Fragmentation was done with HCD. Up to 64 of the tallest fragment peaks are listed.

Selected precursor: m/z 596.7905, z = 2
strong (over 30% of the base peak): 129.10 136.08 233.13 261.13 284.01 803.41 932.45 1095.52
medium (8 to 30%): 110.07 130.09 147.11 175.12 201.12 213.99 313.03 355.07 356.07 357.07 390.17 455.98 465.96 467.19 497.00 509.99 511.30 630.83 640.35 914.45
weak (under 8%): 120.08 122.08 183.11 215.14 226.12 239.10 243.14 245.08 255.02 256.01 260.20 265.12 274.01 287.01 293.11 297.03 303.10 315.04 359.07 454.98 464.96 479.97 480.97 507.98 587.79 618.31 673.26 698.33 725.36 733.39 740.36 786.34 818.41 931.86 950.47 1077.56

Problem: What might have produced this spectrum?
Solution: PYEYEGGHIK 99%

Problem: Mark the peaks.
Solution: {"110.07": "imm. H", "129.10": "y1-H2O", "130.09": "y1-NH3", "136.08": "imm. Y", "147.11": "y1", "233.13": "a2", "260.20": "y2", "261.13": "b2", "265.12": "YE-CO internal", "293.11": "YE internal", "390.17": "b3", "467.19": "b8 2+", "511.30": "y5", "640.35": "y6", "803.41": "y7", "914.45": "y8-H2O", "932.45": "y8", "1095.52": "y9"}